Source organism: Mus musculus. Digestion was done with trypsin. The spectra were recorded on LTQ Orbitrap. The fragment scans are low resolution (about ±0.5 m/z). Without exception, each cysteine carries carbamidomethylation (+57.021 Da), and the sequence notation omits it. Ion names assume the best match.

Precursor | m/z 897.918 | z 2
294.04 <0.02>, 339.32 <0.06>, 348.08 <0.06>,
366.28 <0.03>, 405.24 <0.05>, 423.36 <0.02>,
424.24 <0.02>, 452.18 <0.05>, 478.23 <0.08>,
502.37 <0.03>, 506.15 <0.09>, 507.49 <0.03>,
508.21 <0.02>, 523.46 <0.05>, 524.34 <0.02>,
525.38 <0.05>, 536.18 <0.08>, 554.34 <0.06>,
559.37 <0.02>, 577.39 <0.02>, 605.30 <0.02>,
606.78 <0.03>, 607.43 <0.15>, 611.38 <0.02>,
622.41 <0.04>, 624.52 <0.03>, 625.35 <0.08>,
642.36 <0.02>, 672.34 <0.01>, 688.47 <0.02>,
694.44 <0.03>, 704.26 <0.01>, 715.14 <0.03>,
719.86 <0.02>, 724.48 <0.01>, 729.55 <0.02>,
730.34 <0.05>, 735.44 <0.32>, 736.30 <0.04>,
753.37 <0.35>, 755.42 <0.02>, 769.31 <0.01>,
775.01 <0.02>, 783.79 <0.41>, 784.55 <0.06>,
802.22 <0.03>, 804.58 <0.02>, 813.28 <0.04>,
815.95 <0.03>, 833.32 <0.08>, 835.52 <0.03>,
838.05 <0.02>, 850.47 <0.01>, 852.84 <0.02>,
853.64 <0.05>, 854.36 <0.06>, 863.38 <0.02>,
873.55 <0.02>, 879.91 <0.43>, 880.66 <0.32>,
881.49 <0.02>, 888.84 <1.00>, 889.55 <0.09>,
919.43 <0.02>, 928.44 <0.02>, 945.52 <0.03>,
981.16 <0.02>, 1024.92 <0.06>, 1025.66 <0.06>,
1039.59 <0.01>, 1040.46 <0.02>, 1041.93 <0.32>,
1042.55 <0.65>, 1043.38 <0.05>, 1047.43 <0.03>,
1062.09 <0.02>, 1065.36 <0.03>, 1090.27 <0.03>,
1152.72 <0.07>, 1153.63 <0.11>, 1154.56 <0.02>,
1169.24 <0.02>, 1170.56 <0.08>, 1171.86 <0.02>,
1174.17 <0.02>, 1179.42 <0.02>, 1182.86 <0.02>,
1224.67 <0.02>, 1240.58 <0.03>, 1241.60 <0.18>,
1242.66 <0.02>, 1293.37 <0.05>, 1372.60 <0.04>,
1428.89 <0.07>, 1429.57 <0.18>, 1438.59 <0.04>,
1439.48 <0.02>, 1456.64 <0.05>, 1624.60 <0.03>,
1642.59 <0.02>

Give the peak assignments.
339.32 [y2+]; 502.37 [y3+]; 730.34 [y5+]; 945.52 [y7+]; 1042.55 [y8+]; 1170.56 [y9+]; 1241.60 [y10+]; 1372.60 [y11+]; 1429.57 [y12+]; 783.79 [y13++]; 366.28 [b3+]; 423.36 [b4+]; 554.34 [b5+]; 625.35 [b6+]; 753.37 [b7+]; 1179.42 [b11+]; 1456.64 [b13+]; 1153.63 [y9-NH3+]; 405.24 [b4-H2O+]; 536.18 [b5-H2O+]; 607.43 [b6-H2O+]; 735.44 [b7-H2O+]; 919.43 [b9-H2O+]; 1047.43 [b10-H2O+]; 1438.59 [b13-H2O+]; 833.32 [b8-NH3+ or y14++]; 888.84 [precursor-H2O++]; 1043.38 [y8+ 13C]; 1154.56 [y9-NH3+ 13C]; 1242.66 [y10+ 13C]; 1439.48 [b13-H2O+ 13C]

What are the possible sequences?
EVHGMAQPSQNNYWK[+6.0201] - firm

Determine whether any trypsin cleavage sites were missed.
No site was missed.

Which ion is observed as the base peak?
The m/z 888.84 peak is precursor-H2O++, meaning the whole peptide after loss of water.

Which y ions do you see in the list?
y2, y3, y5, y7, y8, y9, y10, y11, y12 and y13.